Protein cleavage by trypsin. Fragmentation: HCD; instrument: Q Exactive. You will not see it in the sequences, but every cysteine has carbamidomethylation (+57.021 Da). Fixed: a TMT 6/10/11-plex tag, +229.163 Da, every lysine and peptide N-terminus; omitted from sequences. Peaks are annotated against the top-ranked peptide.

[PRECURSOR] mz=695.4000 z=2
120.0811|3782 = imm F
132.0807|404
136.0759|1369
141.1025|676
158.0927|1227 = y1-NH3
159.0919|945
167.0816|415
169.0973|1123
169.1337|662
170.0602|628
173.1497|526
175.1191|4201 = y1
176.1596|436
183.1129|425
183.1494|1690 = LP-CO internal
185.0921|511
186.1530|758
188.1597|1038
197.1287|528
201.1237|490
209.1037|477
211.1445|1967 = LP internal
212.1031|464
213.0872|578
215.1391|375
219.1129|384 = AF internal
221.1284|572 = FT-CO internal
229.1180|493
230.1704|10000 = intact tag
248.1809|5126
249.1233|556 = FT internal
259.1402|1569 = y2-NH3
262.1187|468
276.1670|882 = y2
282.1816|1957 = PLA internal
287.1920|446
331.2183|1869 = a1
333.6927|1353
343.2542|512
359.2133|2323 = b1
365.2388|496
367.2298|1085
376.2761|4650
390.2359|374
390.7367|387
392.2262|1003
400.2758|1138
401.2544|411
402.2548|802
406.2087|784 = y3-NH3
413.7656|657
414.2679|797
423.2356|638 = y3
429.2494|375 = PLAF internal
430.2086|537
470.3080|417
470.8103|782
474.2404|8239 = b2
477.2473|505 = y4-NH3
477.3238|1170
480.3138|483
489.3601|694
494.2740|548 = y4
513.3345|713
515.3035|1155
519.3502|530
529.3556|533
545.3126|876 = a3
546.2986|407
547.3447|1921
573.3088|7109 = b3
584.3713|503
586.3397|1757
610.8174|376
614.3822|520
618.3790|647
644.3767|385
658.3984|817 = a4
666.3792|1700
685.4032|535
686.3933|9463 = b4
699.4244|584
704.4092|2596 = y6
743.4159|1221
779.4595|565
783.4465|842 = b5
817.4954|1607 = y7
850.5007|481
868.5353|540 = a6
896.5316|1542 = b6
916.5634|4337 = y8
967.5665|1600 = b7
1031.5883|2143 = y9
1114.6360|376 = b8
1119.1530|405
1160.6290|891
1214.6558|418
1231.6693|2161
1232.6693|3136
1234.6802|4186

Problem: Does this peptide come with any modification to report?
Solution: No, none to report.

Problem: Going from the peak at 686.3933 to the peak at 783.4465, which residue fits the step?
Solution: Gap 97.0532: proline (P), residue mass 97.0528.

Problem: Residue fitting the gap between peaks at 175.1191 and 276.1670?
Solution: Measured gap 101.0479 versus residue mass 101.0477: a match to threonine (T).

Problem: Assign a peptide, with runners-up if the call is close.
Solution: {"EDVLPLAFTR": 0.99}

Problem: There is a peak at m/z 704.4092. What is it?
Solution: m/z 704.4092 = y6; the last 6 residues (PLAFTR), charge 1+.

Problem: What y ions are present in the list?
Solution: y1, y2, y3, y4, y6, y7, y8 and y9.